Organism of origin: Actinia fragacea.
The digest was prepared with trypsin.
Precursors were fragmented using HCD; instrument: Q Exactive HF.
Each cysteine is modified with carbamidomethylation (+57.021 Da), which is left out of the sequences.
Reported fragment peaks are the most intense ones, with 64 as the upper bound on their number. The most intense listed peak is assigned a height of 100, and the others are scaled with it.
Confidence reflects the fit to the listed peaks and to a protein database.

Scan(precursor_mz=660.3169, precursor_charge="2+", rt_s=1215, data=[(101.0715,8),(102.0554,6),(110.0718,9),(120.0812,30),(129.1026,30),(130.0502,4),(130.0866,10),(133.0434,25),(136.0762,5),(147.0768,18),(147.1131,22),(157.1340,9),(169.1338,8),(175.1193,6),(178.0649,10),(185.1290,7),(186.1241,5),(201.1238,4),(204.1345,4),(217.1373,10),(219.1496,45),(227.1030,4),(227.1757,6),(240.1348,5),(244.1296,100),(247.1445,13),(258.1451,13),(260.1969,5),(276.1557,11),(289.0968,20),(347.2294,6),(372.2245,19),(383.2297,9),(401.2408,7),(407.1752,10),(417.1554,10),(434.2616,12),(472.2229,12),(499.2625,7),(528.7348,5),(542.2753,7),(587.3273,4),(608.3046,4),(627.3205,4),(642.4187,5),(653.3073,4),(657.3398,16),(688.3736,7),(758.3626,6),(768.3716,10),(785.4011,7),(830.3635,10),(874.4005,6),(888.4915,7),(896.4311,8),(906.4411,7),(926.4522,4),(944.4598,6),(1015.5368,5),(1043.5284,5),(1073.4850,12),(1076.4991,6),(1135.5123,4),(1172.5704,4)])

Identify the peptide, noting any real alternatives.
1) FVCQQGKPMPQ (confidence 0.99)

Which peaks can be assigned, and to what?
244.1296: y2, 219.1496: a2, 120.0812: F immonium, 133.0434: C(cam) immonium, 289.0968: internal-CQ, 147.0768: y1, 657.3398: y6, 247.1445: b2, 1073.4850: y9, 472.2229: y4, 407.1752: b3, 768.3716: y7-NH3, 417.1554: internal-CQQ, 101.0715: Q immonium, 896.4311: y8-NH3, 785.4011: y7, 1076.4991: b9, 528.7348: y9-NH3++, 186.1241: internal-GK, 227.1030: y2-NH3, 130.0502: y1-NH3
Further peaks fit a co-eluting peptide: RLNDQMVSVEK/2 at m/z 659.84, with 147.1131: y1, 276.1557: y2, 499.2625: b4, 627.3205: b5, 758.3626: b6, 944.4598: b8, 1043.5284: b9, 1172.5704: b10